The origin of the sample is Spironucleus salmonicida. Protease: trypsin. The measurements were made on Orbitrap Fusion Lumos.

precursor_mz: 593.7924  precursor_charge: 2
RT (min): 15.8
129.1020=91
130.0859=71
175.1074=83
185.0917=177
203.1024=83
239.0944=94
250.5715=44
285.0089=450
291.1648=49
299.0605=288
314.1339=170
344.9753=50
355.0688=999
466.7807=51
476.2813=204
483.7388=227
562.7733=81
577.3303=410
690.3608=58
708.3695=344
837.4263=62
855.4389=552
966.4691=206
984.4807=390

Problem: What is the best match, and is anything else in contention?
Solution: TTEFMTGKGSK
Confidence in the match: very high

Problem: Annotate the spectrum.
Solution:
- 129.1020: y1-H2O
- 130.0859: y1-NH3
- 175.1074: a2
- 185.0917: b2-H2O
- 203.1024: b2
- 291.1648: y3
- 314.1339: b3-H2O
- 476.2813: y5
- 483.7388: y9-H2O 2+
- 577.3303: y6
- 690.3608: y7-H2O
- 708.3695: y7
- 837.4263: y8-H2O
- 855.4389: y8
- 966.4691: y9-H2O
- 984.4807: y9